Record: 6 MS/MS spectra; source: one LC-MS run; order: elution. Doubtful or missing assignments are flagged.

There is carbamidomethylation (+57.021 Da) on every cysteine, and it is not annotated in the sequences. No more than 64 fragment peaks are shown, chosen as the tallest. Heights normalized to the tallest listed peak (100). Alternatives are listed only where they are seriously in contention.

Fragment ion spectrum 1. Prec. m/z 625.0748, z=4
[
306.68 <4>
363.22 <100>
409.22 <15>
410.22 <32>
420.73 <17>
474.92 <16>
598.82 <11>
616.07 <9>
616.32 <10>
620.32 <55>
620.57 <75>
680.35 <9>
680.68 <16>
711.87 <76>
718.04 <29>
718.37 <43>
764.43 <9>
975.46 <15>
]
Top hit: ESKLDRFPTPEQLDDLPSRPR as its M+1 isotope
Conf.: probable, 90%
Peak labels:
* 306.68 = y5^2
* 363.22 = y6^2
* 420.73 = y7^2
* 474.92 = y12^3
* 598.82 = y10^2
* 620.32 = prec-H2O^4
* 620.57 = prec-NH3^4
* 680.35 = y17^3
* 711.87 = y12^2
* 718.04 = y18^3
* 718.37 = y18^3 13C

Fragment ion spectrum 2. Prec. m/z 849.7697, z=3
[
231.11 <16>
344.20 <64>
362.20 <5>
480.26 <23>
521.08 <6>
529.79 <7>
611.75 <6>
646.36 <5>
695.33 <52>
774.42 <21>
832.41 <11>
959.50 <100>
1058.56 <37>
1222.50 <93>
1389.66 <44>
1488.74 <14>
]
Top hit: TAEQFVREELADVVGQQNASARK as its M+1 isotope
Conf.: unlikely, 35%
Could also be: SAEQFVREELAEVVGQQNASARK as its M+1 isotope [unlikely, 25%]
More than one peptide fits the precursor and some of the fragments.
Peak labels under the best match:
* 480.26 = y9^2
* 529.79 = y10^2
* 646.36 = y6
* 695.33 = b12^2
* 774.42 = y7
* 959.50 = y9
* 1058.56 = y10
* 1389.66 = b12
* 1488.74 = b13

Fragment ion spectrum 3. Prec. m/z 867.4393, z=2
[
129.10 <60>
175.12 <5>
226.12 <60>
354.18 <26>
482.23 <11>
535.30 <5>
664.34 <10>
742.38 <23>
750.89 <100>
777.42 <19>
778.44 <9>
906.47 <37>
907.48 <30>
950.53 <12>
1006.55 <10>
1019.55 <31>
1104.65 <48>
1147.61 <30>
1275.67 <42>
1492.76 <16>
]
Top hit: MTPQQQLELEAAAFR as its M+1 isotope
Conf.: confident, 99%
Peak labels:
* 175.12 = y1
* 226.12 = internal-PQ
* 354.18 = internal-PQQ
* 482.23 = internal-PQQQ
* 535.30 = y5
* 664.34 = y6
* 742.38 = y13-NH3^2
* 750.89 = y13^2
* 777.42 = y7
* 906.47 = y8
* 1019.55 = y9
* 1147.61 = y10
* 1275.67 = y11

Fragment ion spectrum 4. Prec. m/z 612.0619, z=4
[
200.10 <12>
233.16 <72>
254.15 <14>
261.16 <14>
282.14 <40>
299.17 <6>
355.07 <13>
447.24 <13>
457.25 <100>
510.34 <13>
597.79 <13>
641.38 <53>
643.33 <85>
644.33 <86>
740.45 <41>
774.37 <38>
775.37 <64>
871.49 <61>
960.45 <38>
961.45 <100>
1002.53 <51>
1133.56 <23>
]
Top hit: QAVAGTGGANKEQVMMMVMHLLK as its M+1 isotope
Conf.: probable, 85%
Peak labels:
* 200.10 = b2
* 282.14 = b3-NH3
* 299.17 = b3
* 510.34 = y4
* 597.79 = b13-H2O^2
* 641.38 = y5
* 740.45 = y6
* 871.49 = y7
* 1002.53 = y8
* 1133.56 = y9

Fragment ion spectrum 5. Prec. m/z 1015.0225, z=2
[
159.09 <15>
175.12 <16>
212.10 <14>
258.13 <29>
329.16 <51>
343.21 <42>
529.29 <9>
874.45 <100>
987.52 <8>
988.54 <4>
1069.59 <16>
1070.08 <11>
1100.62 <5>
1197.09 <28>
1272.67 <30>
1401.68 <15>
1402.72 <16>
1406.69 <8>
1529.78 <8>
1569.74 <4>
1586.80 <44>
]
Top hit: WAALGQEGDLLPFTWPAR as its M+1 isotope
Conf.: confident, 99%
Peak labels:
* 159.09 = Imm-W
* 175.12 = y1
* 258.13 = b2
* 329.16 = b3
* 343.21 = y3
* 529.29 = y4
* 874.45 = y7
* 987.52 = y8
* 1100.62 = y9
* 1272.67 = y11
* 1529.78 = y13
* 1569.74 = y14-NH3
* 1586.80 = y14

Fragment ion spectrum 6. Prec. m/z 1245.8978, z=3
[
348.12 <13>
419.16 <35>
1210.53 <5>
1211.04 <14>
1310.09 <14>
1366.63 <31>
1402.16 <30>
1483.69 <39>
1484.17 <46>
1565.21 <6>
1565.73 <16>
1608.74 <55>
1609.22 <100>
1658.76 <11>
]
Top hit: SMEAVSYYAIQASCDLADERGAYQTFEGSLWSK as its M+2 isotope
Conf.: possible, 45%
Could also be: SMEAVSYYAIQASCDLADERGAYETFQGSLWSK as its M+2 isotope [possible, 45%]
More than one peptide fits the precursor and some of the fragments.
Peak labels under the best match:
* 348.12 = b3
* 419.16 = b4
* 1210.53 = y21^2
* 1211.04 = y21^2 13C
* 1310.09 = y23^2
* 1366.63 = y24^2
* 1402.16 = y25^2
* 1483.69 = y26^2
* 1565.21 = y27^2
* 1565.73 = y27^2 13C
* 1608.74 = y28^2

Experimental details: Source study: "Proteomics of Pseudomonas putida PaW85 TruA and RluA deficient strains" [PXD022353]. The sample was sourced from Pseudomonas putida KT2440. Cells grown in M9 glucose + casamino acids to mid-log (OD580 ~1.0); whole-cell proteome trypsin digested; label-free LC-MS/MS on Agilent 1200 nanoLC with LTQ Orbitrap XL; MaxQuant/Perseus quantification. Sample details: strain: PaW85 (KT2440 isogenic); material: whole cells; genotype: wild type; medium: M9 glucose + casamino acids; time: mid-log phase. Cleavage enzyme: trypsin. Analysis was carried out on LTQ Orbitrap XL.